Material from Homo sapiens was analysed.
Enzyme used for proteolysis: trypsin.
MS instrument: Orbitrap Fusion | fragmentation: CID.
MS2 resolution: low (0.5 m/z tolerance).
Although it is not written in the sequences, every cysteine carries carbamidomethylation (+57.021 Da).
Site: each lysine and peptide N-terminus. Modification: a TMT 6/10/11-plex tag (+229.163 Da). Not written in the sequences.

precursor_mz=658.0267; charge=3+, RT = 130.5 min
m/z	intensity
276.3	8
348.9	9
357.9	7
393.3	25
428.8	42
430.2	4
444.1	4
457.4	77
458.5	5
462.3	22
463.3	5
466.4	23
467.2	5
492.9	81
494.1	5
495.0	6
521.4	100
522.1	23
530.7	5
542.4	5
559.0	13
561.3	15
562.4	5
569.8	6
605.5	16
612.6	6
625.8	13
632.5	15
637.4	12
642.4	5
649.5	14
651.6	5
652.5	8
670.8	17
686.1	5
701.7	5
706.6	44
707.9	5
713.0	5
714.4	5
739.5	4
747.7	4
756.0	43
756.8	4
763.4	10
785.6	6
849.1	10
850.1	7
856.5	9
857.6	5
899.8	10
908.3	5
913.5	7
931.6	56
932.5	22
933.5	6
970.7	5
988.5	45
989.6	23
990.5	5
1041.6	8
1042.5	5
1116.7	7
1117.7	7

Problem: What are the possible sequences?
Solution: VAAATAAAGAGPAMAVWTR, 99%

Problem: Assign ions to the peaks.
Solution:
ion	m/z
y2	276.3
b7^2	393.3
b8^2	428.8
b9^2	457.4
y3	462.3
y3+i	463.3
y8^2	466.4
b10^2	492.9
y9^2	495.0
b11^2	521.4
b4	542.4
y11^2	559.0
y4	561.3
y4+i	562.4
b12^2	569.8
b13^2	605.5
y5	632.5
b14^2	670.8
b15^2	706.6
b6	714.4
b16^2	756.0
y6	763.4
b7	785.6
b17^2	849.1
b8	856.5
b8+i	857.6
b18^2	899.8
y8	931.6
y8+i	932.5
y9	988.5
y9+i	989.6
b11	1041.6
y11	1116.7

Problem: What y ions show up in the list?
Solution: y2, y3, y4, y5, y6, y8, y9 and y11.

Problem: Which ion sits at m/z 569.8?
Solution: For m/z 569.8, the assignment is b12^2: the first 12 residues (VAAATAAAGAGP), charge 2+.